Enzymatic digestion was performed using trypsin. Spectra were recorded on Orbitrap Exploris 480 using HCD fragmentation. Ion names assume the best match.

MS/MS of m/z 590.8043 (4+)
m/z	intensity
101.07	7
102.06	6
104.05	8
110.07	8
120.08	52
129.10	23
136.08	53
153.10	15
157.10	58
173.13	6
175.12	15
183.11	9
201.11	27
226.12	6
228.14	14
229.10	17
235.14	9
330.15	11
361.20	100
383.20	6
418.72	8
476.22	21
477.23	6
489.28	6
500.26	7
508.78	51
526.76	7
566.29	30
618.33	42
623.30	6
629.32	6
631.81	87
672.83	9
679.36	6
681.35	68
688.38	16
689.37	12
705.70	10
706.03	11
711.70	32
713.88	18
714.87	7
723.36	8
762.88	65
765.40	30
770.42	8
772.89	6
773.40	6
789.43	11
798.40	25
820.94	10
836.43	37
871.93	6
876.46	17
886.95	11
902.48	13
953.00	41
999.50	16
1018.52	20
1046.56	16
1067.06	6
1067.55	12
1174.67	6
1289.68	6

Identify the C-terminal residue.
Arginine, R.

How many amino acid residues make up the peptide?
A total of 21 residues.

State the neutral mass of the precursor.
Taking the proton mass 1.00728 off the m/z and then multiplying by 4 gives 2359.188 Da.

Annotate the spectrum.
361.20 -> y2+, 157.10 -> b2+, 136.08 -> Y immonium, 953.00 -> y16++, 711.70 -> y18+++, 201.11 -> internal-PM-CO, 129.10 -> a2+, 476.22 -> y3+, 1018.52 -> y17++, 713.88 -> y12++, 876.46 -> y7+, 229.10 -> internal-PM, 688.38 -> y5+, 1046.56 -> y9+, 175.12 -> y1+, 228.14 -> b3+, 902.48 -> y15++, 1067.55 -> y18++ 13C, 789.43 -> y6+, 330.15 -> internal-PMT, 820.94 -> y14++, 770.42 -> y13++, 104.05 -> M immonium, 110.07 -> H immonium, 1067.06 -> y18++, 1174.67 -> y10+, 1289.68 -> y11+, 226.12 -> internal-GAP

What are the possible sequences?
VGAPMTYTIHDKGLSTVIDWR
ID confidence: 0.90

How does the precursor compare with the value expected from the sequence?
Theoretical m/z = 590.8071, thus error = -4.8 ppm.

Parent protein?
Transcription initiation factor IIB (tfb, Q6M176, Methanococcus maripaludis), residues 94 to 114.